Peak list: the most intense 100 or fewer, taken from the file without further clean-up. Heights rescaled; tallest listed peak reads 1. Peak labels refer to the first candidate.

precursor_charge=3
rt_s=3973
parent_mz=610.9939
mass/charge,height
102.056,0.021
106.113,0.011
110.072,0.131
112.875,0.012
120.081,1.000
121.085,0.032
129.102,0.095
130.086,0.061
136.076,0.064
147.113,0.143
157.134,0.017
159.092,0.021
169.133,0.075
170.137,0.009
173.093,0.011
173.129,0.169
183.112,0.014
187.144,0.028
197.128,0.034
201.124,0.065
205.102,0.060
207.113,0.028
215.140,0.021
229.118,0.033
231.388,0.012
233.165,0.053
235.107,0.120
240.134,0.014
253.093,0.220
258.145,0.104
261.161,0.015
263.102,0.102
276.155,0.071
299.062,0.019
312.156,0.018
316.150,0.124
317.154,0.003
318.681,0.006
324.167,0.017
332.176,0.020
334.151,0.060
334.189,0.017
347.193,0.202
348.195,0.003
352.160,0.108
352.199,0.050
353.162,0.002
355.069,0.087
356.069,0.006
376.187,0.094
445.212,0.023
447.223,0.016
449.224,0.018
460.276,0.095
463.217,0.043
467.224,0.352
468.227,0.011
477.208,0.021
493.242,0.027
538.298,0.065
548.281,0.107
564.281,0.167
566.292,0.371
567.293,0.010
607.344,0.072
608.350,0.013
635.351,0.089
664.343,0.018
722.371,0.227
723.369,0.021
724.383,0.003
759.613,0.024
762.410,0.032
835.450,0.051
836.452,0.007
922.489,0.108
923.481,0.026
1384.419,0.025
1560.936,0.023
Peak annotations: y1 = 147.113; y2 = 276.155; y3 = 347.193; y4 = 460.276; y5 = 607.344; y6 = 722.371; y7 = 835.450; y8 = 922.489; b2 = 215.140; b3 = 352.199; b4 = 467.224; b5 = 566.292; b6^2 = 332.176; b7 = 762.410; y1-H2O = 129.102; y1-NH3 = 130.086; y2-H2O = 258.145; b2-H2O = 197.128; b3-H2O = 334.189; b5-H2O = 548.281; a2 = 187.144; a5 = 538.298; internal SI-CO = 173.129; internal SI-H2O = 183.112; internal SI = 201.124; internal FS-CO = 207.113; internal ID = 229.118; internal FI-CO = 233.165; internal FS = 235.107; internal HD = 253.093; internal FI = 261.161; internal DF = 263.102; internal DVP = 312.156; internal SID = 316.150; internal HDV = 352.160; internal IDF = 376.187; internal DFIA = 447.223; internal FSID = 463.217; E immonium = 102.056; H immonium = 110.072; F immonium = 120.081; F immonium+i = 121.085; internal SID+i = 317.154; y3+i = 348.195; internal HDV+i = 353.162; b4+i = 468.227; b5+i = 567.293; y5+i = 608.350; y6+i = 723.369; y7+i = 836.452
Assignment: TIHDVPVFSIDFIAEK (99%)
PTMs: none
Calculated monoisotopic mass: 1829.9564 Da
Cleavages seen: 14 of 15
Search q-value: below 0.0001

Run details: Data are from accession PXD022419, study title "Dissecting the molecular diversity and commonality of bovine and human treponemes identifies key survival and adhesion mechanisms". Sample details: material: cell pellet. Proteins were subjected to digestion with trypsin. The data come from Q Exactive.